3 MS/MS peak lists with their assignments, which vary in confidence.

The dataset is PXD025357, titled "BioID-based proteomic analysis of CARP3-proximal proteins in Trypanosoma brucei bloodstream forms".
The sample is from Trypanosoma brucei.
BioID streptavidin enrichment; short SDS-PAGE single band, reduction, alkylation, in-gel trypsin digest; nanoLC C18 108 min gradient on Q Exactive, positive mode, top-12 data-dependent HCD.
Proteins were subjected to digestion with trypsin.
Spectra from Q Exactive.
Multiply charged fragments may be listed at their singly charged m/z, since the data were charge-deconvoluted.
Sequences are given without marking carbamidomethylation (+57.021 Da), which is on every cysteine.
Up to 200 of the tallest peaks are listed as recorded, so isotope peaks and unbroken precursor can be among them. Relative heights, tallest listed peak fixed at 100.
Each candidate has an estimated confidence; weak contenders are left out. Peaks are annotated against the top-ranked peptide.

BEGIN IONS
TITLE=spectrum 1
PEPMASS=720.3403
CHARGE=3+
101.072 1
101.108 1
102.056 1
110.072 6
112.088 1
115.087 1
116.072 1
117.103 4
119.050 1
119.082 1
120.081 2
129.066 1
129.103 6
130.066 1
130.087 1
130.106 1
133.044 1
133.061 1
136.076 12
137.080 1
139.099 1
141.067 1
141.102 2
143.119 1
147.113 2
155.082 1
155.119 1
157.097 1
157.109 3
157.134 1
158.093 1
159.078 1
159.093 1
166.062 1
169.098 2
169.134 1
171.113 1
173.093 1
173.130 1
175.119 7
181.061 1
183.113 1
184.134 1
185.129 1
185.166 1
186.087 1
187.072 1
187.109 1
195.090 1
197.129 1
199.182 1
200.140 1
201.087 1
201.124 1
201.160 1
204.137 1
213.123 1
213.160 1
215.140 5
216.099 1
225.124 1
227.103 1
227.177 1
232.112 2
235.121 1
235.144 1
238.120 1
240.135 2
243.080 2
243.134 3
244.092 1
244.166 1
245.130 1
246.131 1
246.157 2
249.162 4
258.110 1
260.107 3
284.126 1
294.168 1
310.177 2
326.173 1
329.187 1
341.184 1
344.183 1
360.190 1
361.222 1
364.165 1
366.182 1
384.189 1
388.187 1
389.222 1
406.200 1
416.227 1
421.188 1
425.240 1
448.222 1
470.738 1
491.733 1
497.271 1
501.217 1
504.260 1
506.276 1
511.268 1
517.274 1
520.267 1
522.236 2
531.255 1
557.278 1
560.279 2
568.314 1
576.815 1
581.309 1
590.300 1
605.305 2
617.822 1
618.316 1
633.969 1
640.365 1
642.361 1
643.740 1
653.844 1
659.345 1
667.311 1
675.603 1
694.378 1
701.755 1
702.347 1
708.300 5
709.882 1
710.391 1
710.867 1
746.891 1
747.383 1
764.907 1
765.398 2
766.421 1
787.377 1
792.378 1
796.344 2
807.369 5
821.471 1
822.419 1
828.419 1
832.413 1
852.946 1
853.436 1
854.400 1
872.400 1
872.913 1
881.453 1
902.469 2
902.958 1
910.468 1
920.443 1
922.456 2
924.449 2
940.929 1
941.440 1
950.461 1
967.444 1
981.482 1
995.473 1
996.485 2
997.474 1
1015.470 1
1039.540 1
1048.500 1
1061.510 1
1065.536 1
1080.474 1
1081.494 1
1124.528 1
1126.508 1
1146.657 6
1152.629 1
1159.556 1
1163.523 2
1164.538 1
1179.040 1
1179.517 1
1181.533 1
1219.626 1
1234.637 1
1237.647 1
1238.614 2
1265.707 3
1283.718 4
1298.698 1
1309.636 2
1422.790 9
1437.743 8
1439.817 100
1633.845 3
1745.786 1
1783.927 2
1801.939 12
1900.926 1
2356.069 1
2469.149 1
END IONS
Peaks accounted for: -
Best hit: unidentified

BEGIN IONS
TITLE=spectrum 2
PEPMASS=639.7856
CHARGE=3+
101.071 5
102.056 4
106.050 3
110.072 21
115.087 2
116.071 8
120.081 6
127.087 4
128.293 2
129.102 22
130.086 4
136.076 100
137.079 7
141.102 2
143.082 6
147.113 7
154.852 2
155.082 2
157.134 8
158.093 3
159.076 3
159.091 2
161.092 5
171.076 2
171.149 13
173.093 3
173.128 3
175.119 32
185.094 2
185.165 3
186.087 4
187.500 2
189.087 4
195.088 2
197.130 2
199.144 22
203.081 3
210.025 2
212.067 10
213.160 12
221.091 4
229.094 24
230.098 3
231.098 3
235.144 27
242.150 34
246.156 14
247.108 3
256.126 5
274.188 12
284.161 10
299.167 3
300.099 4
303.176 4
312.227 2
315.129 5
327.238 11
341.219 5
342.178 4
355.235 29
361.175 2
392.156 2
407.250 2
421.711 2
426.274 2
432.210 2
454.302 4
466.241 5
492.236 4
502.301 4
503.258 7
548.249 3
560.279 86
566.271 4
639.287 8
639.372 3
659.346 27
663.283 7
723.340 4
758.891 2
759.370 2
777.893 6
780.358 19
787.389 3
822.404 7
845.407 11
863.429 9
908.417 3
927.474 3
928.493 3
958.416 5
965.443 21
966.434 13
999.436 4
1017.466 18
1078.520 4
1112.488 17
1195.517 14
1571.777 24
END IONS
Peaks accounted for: -
Best hit: unassigned

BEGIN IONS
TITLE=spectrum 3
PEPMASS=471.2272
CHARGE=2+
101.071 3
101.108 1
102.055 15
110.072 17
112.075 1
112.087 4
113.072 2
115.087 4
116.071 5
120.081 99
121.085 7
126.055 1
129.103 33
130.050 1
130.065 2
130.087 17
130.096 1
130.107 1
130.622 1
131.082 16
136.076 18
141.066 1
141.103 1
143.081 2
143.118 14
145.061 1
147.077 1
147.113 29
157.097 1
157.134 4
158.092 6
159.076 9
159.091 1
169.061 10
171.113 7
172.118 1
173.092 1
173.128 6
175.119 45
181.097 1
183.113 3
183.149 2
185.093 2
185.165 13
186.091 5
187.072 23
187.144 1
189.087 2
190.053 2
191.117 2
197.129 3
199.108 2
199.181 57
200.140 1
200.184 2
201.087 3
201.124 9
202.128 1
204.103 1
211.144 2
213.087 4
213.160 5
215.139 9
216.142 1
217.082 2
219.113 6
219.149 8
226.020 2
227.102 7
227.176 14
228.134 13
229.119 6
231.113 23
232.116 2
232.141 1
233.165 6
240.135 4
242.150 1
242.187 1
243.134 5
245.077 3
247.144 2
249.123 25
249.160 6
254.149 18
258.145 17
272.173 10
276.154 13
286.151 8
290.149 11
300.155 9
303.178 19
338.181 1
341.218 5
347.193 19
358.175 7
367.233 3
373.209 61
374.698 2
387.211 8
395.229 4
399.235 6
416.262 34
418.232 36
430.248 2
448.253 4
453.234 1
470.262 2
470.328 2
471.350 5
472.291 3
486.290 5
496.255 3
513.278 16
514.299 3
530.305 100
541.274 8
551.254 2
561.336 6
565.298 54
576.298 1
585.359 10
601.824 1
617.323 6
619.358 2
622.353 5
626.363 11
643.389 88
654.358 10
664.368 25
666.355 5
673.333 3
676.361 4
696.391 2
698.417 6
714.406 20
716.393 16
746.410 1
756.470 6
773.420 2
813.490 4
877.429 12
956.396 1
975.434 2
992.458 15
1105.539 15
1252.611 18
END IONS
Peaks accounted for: -
Best hit: not identified